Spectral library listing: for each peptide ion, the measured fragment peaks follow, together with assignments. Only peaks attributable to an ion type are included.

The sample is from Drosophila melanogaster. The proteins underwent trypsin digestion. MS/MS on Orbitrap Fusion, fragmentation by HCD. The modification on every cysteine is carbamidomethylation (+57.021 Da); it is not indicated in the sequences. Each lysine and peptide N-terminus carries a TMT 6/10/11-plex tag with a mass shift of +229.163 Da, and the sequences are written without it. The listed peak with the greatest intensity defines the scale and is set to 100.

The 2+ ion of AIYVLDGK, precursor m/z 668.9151
Masse 136.075, Int. 5 imm(Y)
Masse 230.170, Int. 100 cleaved tag
Masse 273.212, Int. 28 a1
Masse 277.154, Int. 4 internal IY
Masse 301.207, Int. 73 b1
Masse 376.275, Int. 16 y1
Masse 386.296, Int. 20 a2
Masse 414.291, Int. 54 b2
Masse 433.297, Int. 78 y2
Masse 548.324, Int. 24 y3
Masse 549.359, Int. 13 a3
Masse 577.354, Int. 57 b3
Masse 648.427, Int. 7 a4
Masse 661.407, Int. 31 y4
Masse 676.422, Int. 31 b4
Masse 760.475, Int. 21 y5
Masse 789.506, Int. 11 b5
Masse 904.533, Int. 30 b6
Masse 923.539, Int. 28 y6
Masse 1036.623, Int. 11 y7
ID confidence: 0.99

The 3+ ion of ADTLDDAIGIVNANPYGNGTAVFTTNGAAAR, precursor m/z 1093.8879
Masse 136.076, Int. 16 imm(Y)
Masse 158.092, Int. 12 y1-NH3
Masse 175.119, Int. 22 y1
Masse 186.087, Int. 16 internal NA
Masse 230.170, Int. 23 cleaved tag
Masse 233.128, Int. 20 internal PY-CO
Masse 261.124, Int. 11 internal PY
Masse 285.156, Int. 10 internal VNA
Masse 318.145, Int. 11 internal PYG
Masse 416.234, Int. 21 b2
Masse 432.187, Int. 13 internal NPYG
Masse 517.281, Int. 13 b3
Masse 630.368, Int. 11 b4
Masse 660.342, Int. 13 y7
Masse 745.392, Int. 26 b5
Masse 761.389, Int. 27 y8
Masse 860.420, Int. 84 b6
Masse 908.458, Int. 54 y9
Masse 931.456, Int. 100 b7
Masse 1007.528, Int. 24 y10
Masse 1044.540, Int. 40 b8
Masse 1078.559, Int. 24 y11
Masse 1101.562, Int. 97 b9
Masse 1179.608, Int. 10 y12
Masse 1214.647, Int. 34 b10
Masse 1236.635, Int. 27 y13
Masse 1407.693, Int. 23 y15
Masse 1408.690, Int. 29 y15 M+1
Masse 1427.762, Int. 10 b12
Masse 1667.817, Int. 33 y17
ID confidence: 0.99

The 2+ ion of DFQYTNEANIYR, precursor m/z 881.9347
Masse 120.080, Int. 13 imm(F)
Masse 136.076, Int. 52 imm(Y)
Masse 158.092, Int. 24 y1-NH3
Masse 175.119, Int. 81 y1
Masse 216.098, Int. 13 internal TN
Masse 230.170, Int. 78 cleaved tag
Masse 244.093, Int. 18 internal NE
Masse 315.130, Int. 12 internal NEA
Masse 321.156, Int. 31 y2-NH3
Masse 338.182, Int. 17 y2
Masse 345.197, Int. 100 b1
Masse 464.271, Int. 29 a2
Masse 492.265, Int. 35 b2
Masse 548.281, Int. 17 y4-NH3
Masse 592.331, Int. 14 a3
Masse 620.324, Int. 87 b3
Masse 636.345, Int. 40 y5
Masse 755.394, Int. 23 a4
Masse 765.388, Int. 12 y6
Masse 783.387, Int. 51 b4
Masse 873.421, Int. 15 p-NH3^2
Masse 879.432, Int. 21 y7
Masse 884.436, Int. 39 b5
Masse 980.478, Int. 33 y8
Masse 998.480, Int. 45 b6
Masse 1127.520, Int. 27 b7
Masse 1143.543, Int. 39 y9
Masse 1198.558, Int. 19 b8
Masse 1271.602, Int. 20 y10
Masse 1312.599, Int. 32 b9
Masse 1418.670, Int. 70 y11
ID confidence: 0.99